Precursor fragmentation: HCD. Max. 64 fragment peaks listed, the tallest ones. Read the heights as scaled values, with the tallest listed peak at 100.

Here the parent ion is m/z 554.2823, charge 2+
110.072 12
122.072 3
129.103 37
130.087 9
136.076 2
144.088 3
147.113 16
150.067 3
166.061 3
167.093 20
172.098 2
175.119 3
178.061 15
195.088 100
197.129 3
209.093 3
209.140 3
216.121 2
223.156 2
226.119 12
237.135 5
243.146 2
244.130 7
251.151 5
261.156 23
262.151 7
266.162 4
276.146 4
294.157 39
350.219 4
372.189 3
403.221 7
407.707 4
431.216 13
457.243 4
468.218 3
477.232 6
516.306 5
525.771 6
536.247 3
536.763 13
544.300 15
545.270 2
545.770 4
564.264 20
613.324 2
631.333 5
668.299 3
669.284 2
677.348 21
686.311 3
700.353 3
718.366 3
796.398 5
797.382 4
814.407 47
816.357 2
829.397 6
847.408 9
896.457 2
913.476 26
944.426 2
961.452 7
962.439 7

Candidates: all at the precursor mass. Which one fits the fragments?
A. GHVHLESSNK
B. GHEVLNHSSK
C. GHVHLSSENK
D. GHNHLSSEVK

Answer: C
Matched fragment ions of the b and y series: 15 for A, 6 for B, 18 for C and 6 for D.

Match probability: 0.99
Marked peaks:
110.07: imm(H)
129.10: y1-H2O+
130.09: y1-NH3+
147.11: y1+
167.09: a2+
195.09: b2+
209.14: internal-HV-CO
223.16: internal-HL-CO
237.14: internal-HV
243.15: y2-H2O+
244.13: y2-NH3+
251.15: internal-HL
261.16: y2+
266.16: a3+
276.15: b3-H2O+
294.16: b3+
350.22: internal-VHL
372.19: y3-H2O+
403.22: a4+
407.71: y7++
431.22: b4+
457.24: y8++
477.23: y4+
516.31: a5+
525.77: y9++
544.30: b5+
545.77: p-NH3++
564.26: y5+
613.32: b6-H2O+
631.33: b6+
677.35: y6+
700.35: b7-H2O+
718.37: b7+
796.40: y7-H2O+
797.38: y7-NH3+
814.41: y7+
829.40: b8-H2O+
847.41: b8+
896.46: y8-NH3+
913.48: y8+
944.43: b9-NH3+
961.45: b9+